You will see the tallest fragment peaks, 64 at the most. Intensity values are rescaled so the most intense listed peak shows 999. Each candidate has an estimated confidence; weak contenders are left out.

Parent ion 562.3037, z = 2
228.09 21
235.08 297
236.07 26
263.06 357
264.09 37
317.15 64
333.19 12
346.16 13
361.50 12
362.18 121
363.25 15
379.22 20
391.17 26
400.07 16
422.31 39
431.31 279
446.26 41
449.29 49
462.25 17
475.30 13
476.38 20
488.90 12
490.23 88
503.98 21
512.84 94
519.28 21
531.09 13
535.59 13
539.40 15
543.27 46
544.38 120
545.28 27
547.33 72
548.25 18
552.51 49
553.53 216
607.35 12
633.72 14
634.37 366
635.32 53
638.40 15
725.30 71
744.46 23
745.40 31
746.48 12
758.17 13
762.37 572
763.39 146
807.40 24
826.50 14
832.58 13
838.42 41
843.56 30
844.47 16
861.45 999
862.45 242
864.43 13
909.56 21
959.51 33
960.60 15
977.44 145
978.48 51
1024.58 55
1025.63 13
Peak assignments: 317.15 = y3+ +GIK | 446.26 = y4+ +E | 547.33 = y5+ +T | 634.37 = y6+ +S | 762.37 = y7+ +Q | 861.45 = y8+ +V | 431.31 = y8++ | 1024.58 = y9+ +Y | 512.84 = y9++ | 263.06 = b2+ +VY | 362.18 = b3+ +V | 490.23 = b4+ +Q | 807.40 = b7+ +STE | 864.43 = b8+ +G | 977.44 = b9+ +I | 744.46 = y7-H2O+ | 745.40 = y7-NH3+ | 843.56 = y8-H2O+ | 959.51 = b9-H2O+ | 235.08 = a2+ | 553.53 = p-H2O++ | 363.25 = b3+ iso1 | 548.25 = y5+ iso1 | 635.32 = y6+ iso1 | 746.48 = y7-NH3+ iso1 | 763.39 = y7+ iso1 | 862.45 = y8+ iso1 | 960.60 = b9-H2O+ iso1 | 978.48 = b9+ iso1 | 1025.63 = y9+ iso1
Best match: VYVQSTEGIK
Assignment confidence: 99%
Modified residues: none
Elemental formula: C50H82N12O17
Calculated mass: 1122.5921 Da
Intensity explained: 83%
Backbone bonds with an ion: 9 of 9
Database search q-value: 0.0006
Organism: Butyrivibrio fibrisolvens
Measured neutral mass: 1122.593 Da
Residues whose order the peaks leave open: none

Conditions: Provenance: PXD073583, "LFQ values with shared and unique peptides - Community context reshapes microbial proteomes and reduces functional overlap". The sample: medium: YCFA medium. For digestion, trypsin was used. Fragmentation: CID. Fragments were measured at unit resolution, so match them within 0.5 m/z.